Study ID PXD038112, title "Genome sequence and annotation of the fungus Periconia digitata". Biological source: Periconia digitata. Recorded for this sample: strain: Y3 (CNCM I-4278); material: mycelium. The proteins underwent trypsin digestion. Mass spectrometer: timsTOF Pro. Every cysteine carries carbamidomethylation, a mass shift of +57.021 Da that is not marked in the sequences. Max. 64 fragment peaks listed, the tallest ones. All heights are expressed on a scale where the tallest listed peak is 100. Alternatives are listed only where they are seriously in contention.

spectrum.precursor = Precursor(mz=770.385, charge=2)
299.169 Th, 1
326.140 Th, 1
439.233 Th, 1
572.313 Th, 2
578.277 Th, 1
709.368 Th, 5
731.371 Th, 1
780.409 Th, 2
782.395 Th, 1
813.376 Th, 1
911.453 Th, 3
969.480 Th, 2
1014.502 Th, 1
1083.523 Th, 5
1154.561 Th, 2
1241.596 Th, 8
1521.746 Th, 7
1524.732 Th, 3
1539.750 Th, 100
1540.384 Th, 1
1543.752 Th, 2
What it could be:
#1 NALSAATMAHNPSVR, probability 0.99
Chemical formula: C63H106N22O21S; Intensity explained: 86%; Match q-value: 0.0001; Measured neutral mass: 1538.755 Da; Order not fixed by the main ion series: N1-L3, A6-T7, N11-R15
Interpreted peaks:
572.313	y5
709.368	y6
780.409	y7
911.453	y8
1083.523	y10
1154.561	y11
1241.596	y12
299.169	b3
439.233	b5-H2O
813.376	b9-H2O
1539.750	precursor